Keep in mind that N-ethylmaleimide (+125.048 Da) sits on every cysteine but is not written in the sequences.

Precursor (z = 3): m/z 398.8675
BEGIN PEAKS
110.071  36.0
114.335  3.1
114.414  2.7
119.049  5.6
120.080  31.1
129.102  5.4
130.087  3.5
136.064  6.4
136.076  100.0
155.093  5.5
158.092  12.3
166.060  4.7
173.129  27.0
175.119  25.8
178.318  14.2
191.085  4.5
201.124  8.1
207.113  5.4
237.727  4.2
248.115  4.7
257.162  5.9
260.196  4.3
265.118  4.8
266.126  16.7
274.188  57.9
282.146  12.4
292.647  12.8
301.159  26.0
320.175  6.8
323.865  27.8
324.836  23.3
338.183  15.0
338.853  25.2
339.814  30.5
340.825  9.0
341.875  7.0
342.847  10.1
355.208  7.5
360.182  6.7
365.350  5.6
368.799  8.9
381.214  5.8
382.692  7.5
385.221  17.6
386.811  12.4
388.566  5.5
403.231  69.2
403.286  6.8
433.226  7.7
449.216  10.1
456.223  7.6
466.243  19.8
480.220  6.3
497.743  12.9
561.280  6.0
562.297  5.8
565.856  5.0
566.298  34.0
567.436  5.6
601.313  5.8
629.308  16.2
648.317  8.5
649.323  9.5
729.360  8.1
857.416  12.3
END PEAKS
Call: SIHQYYEVR
Confidence in the match: almost certain
PTMs: none; Calculated monoisotopic mass: 1193.5829 Da; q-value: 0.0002; Precursor neutral mass: 1193.581 Da; Order not shown by the fragments: S1-I2
Fragment annotation: 175.119 y1 +R | 274.188 y2 +V | 403.231 y3 +E | 566.298 y4 +Y | 729.360 y5 +Y | 857.416 y6 +Q | 497.743 y7++ +H | 201.124 b2 +SI | 338.183 b3 +H | 466.243 b4 +Q | 629.308 b5 +Y | 158.092 y1-NH3 | 257.162 y2-NH3 | 385.221 y3-H2O | 320.175 b3-H2O | 449.216 b4-NH3 | 173.129 a2 | 601.313 a5 | 266.126 internal HQ | 110.071 Imm-H | 136.076 Imm-Y

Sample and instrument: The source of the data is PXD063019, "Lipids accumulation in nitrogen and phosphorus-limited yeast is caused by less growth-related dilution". Species in the dataset: Yarrowia lipolytica and Rhodotorula toruloides. The sample: strain: IFO0880; material: cells; method: label-free data-dependent acquisition, Orbitrap Fusion Lumos. The peptides come from proteins digested with trypsin. The peptide ions were fragmented by HCD.